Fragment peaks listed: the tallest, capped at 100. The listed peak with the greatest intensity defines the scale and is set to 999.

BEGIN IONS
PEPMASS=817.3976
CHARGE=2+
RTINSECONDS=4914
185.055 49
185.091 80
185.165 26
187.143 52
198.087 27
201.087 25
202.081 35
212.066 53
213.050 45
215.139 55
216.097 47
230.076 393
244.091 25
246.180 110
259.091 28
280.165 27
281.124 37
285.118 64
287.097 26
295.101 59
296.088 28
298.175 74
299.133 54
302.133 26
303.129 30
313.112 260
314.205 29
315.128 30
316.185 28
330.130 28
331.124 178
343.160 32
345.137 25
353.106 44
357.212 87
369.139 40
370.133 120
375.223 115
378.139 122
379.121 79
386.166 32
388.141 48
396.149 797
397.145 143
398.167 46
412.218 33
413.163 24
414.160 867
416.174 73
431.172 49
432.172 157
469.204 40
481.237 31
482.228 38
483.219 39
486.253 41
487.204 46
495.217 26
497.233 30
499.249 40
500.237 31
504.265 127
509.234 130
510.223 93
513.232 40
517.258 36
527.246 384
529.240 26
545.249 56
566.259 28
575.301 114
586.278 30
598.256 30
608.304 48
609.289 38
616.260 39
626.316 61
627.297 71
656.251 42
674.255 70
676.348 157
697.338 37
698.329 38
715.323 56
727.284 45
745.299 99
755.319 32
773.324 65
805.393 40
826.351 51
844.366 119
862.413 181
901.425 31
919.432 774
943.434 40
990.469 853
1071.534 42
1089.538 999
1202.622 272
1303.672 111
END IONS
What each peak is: no ion series assigned
Ranked matches: unassigned
Observed mass: 1632.781 Da

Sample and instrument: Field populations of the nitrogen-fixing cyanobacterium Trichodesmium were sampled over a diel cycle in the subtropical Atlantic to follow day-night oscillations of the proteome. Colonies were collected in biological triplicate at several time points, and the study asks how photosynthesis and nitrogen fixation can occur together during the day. Digest: trypsin. Recorded on Q Exactive HF.